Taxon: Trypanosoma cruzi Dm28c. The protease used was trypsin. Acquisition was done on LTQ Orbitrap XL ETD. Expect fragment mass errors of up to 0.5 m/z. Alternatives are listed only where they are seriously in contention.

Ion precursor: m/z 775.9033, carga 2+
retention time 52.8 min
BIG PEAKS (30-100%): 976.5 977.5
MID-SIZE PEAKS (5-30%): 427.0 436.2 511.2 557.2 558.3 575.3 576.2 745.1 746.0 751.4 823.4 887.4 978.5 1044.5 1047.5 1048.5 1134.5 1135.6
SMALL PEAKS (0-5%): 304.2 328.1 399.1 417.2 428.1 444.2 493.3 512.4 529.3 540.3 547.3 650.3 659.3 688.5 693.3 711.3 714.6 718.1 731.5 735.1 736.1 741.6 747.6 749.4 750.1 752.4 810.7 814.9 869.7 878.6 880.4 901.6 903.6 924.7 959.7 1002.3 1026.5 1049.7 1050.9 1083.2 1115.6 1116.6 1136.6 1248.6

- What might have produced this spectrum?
  * GM(ox)VLSAPGATTLFNR [very strong, 99%]

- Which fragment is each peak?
  304.2: b3, 417.2: b4, 436.2: y3, 547.3: a6, 557.2: b6-H2O, 575.3: b6, 576.2: b6 iso1, 650.3: y5, 711.3: b8-H2O, 751.4: y6, 752.4: y6 iso1, 901.6: b10, 976.5: y9, 977.5: y9 iso1, 1047.5: y10, 1048.5: y10 iso1, 1115.6: b12, 1134.5: y11, 1135.6: y11 iso1

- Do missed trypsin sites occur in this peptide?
  Missed cleavages: none.